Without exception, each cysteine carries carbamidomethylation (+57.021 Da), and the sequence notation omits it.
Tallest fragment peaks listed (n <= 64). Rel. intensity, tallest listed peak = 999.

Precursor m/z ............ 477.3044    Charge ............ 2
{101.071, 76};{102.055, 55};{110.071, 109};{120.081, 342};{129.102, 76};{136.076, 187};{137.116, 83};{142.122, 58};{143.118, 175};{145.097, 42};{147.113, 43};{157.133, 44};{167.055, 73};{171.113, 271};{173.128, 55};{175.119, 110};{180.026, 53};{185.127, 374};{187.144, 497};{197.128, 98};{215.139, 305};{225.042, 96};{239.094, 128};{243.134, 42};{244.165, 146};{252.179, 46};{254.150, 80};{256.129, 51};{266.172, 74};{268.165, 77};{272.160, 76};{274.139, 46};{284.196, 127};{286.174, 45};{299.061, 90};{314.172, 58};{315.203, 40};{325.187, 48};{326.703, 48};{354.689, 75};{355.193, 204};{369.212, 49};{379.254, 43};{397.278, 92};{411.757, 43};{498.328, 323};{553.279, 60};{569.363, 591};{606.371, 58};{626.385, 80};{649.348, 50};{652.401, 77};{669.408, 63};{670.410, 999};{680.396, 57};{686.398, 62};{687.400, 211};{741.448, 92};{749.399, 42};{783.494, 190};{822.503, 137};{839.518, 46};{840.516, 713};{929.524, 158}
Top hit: LGLTATLVR[Label:13C(6)15N(4)]
Probability: 99%
Mods: a heavy SILAC label on R9; Share of listed intensity explained: 61%; Bond coverage: 8 of 8; Protein match: General transcription and DNA repair factor IIH helicase/translocase subunit XPB (ERCC3, P19447); Species: Homo sapiens; Residues whose order the peaks leave open: none
Peaks accounted for: 143.118 a2, 171.113 b2, 185.127 y1, 187.144 LT-CO internal, 197.128 LT-H2O internal, 215.139 LT internal, 254.150 GLT-H2O internal, 256.129 TAT-H2O internal, 268.165 LTA-H2O internal, 272.160 GLT internal, 274.139 TAT internal, 284.196 b3, 286.174 LTA internal, 326.703 y6-H2O++, 397.278 y3, 411.757 y8-H2O++, 498.328 y4, 569.363 y5, 652.401 b7-H2O, 670.410 b7, 783.494 y7, 822.503 y8-H2O, 840.516 y8

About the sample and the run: The sample was obtained from Homo sapiens. Sample conditions: strain: HEK293T; material: nuclear extract pull-down; extract: mononucleosome pull-down, in-gel digest; bait: H2AK119ub1 mononucleosome and unmodified H2A mononucleosome mixed. Cleaved with trypsin. The measurements used Q Exactive as the mass spectrometer and HCD for fragmentation.